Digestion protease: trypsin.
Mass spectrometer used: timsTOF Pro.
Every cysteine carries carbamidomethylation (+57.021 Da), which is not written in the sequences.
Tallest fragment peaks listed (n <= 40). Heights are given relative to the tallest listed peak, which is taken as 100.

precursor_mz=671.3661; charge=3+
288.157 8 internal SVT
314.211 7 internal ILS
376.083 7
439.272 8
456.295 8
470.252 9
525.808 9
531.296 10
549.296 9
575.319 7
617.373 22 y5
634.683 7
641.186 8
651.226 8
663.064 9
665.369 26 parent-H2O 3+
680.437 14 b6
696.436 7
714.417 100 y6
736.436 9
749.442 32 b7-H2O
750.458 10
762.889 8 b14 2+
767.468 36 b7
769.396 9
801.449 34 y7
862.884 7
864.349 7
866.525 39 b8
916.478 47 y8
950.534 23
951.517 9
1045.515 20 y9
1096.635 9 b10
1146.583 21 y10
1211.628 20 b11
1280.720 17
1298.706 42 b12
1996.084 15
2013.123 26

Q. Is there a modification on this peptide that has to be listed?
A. Yes. Modification list: deamidation on Q10.

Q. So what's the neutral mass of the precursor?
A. It comes to 2011.076 Da, via (m/z − 1.00728) × 3.

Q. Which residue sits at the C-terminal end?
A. It is arginine (R).

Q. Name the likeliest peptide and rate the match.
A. KPIDILSVTQ[Deamidated]DSPEIVTR
Chance of being right: 0.99

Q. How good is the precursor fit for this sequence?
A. -3.6 ppm, based on a calculated m/z of 671.3685.

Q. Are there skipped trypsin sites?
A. No.

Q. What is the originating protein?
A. Uncharacterized protein (AM587_10009987, A0A0W8BWV4), residues 914 to 931 (not unique: other genes encoding it, 4).